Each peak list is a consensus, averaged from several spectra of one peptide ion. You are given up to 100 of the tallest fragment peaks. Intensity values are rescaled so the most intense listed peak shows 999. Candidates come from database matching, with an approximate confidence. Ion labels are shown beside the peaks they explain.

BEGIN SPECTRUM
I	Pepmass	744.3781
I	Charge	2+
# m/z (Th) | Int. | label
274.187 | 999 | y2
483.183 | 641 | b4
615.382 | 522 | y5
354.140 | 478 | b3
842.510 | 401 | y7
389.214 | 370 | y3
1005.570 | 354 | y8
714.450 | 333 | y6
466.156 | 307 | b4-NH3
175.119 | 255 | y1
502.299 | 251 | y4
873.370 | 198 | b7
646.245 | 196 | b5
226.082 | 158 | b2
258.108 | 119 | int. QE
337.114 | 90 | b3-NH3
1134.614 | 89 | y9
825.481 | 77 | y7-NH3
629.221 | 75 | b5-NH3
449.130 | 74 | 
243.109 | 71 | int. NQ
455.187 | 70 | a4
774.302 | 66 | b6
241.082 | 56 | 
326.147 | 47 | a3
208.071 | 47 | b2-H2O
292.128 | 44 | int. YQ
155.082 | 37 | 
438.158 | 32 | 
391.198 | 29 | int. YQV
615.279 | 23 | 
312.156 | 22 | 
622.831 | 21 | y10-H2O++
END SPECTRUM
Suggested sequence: Q[Gln->pyro-Glu]NQEYQVLLDVR 99%
PTMs: cyclisation to pyroglutamate on Q1
Calculated mass: 1486.7416 Da
Matched intensity: 96%
Order not fixed by the main ion series: Q1-N2

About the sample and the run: The sample was sourced from Escherichia coli. Fragmentation method: HCD.